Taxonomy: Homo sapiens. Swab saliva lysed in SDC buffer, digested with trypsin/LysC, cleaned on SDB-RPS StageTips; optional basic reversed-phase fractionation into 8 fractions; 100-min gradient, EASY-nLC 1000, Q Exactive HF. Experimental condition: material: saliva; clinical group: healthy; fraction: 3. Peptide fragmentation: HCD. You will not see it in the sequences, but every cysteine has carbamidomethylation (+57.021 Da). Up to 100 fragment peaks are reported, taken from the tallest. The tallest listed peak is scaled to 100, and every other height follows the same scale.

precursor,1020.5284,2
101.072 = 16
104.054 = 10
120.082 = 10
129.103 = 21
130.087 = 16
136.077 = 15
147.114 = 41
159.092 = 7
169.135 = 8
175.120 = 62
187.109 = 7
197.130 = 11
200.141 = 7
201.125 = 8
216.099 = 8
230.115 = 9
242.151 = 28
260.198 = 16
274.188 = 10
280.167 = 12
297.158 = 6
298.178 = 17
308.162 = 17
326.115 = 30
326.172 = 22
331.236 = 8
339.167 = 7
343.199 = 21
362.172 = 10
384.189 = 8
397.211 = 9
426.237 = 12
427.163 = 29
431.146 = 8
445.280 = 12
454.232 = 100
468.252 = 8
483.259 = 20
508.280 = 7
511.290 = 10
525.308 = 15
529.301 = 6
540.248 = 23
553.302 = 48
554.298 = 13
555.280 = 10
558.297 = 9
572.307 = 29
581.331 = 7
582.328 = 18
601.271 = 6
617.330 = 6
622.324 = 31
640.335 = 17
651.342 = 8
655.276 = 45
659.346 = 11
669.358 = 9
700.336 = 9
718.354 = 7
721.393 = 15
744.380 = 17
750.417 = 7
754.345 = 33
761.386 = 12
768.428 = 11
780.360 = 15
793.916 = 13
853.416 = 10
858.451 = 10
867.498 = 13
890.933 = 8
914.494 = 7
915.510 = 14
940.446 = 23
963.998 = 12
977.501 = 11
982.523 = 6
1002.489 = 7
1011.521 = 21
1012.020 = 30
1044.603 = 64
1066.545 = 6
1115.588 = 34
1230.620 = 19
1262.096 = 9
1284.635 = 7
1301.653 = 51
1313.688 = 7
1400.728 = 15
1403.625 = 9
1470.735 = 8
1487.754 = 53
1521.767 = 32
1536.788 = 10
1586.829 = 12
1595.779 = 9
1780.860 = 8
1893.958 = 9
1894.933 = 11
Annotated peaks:
| m/z | ion |
|---|---|
| 101.072 | imm(Q) |
| 129.103 | y1-18 |
| 130.087 | y1-17 |
| 147.114 | y1 |
| 187.109 | VS internal |
| 242.151 | LQ internal |
| 260.198 | y2 |
| 298.178 | a3 |
| 308.162 | b3-18 |
| 326.172 | b3 |
| 331.236 | y3 |
| 343.199 | TLQ internal |
| 426.237 | a4 |
| 445.280 | y4 |
| 454.232 | b4 |
| 525.308 | a5 |
| 553.302 | b5 |
| 558.297 | y10^2 |
| 622.324 | b6-18 |
| 640.335 | b6 |
| 721.393 | b7-18 |
| 744.380 | y14^2 |
| 793.916 | y15^2 |
| 890.933 | b17^2 |
| 914.494 | y17^2 |
| 915.510 | y8 |
| 1011.521 | prec-18^2 |
| 1012.020 | prec-17^2 |
| 1115.588 | y10 |
| 1230.620 | y11 |
| 1284.635 | y12-17 |
| 1301.653 | y12 |
| 1400.728 | y13 |
| 1470.735 | y14-17 |
| 1487.754 | y14 |
| 1586.829 | y15 |
| 1595.779 | b15 |
| 1780.860 | b17 |
| 1893.958 | b18 |
Proposed peptide: [Gln->pyro-Glu]-QTLQVSVADAEQRGENALK 0.99
Modifications: cyclisation to pyroglutamate on the N-terminus; Molecular formula: C85H142N26O32; Theoretical neutral mass: 2039.0283 Da; Precursor error: +6.8 ppm; Explained intensity: 49%; From protein: Keratin, type II cytoskeletal 4 (KRT4, P19013); Residues: 377-395; Observed mass: 2039.042 Da